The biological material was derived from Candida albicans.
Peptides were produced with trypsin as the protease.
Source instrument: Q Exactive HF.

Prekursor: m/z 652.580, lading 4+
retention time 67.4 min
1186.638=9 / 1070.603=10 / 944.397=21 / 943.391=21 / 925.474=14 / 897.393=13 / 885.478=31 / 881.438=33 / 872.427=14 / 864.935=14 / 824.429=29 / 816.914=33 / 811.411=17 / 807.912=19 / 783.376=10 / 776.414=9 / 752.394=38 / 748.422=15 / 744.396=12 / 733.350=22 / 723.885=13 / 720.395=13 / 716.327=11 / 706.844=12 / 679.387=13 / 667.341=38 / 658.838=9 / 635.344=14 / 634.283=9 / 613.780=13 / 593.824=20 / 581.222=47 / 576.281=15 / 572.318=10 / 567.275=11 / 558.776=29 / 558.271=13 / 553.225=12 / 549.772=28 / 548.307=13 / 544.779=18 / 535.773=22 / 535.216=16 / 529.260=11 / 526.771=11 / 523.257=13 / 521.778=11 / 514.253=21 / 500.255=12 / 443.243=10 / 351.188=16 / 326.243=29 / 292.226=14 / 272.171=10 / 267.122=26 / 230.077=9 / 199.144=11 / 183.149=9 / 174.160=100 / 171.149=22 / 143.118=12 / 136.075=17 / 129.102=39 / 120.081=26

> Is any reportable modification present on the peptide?
Yes, this peptide has oxidation on M13.

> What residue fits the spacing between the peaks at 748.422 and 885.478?
The gap is 137.056, which matches histidine (H), residue mass 137.059.

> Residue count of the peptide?
24 residues long.

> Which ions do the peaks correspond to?
548.307 -> y5, 748.422 -> y7, 885.478 -> y8, 443.243 -> y8++, 1186.638 -> y11, 593.824 -> y11++, 667.341 -> y12++, 723.885 -> y13++, 752.394 -> y14++, 816.914 -> y15++, 881.438 -> y16++, 199.144 -> b2, 529.260 -> b5, 733.350 -> b7, 129.102 -> y1-H2O, 635.344 -> y12-CH4SO++, 720.395 -> y14-CH4SO++, 807.912 -> y15-H2O++, 872.427 -> y16-H2O++, 716.327 -> b7-NH3, 171.149 -> a2, 120.081 -> imm F

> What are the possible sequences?
VVNDTFGIEEGLM(ox)TTVHSITATQK
Confidence: secure

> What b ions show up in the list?
b2, b5 and b7.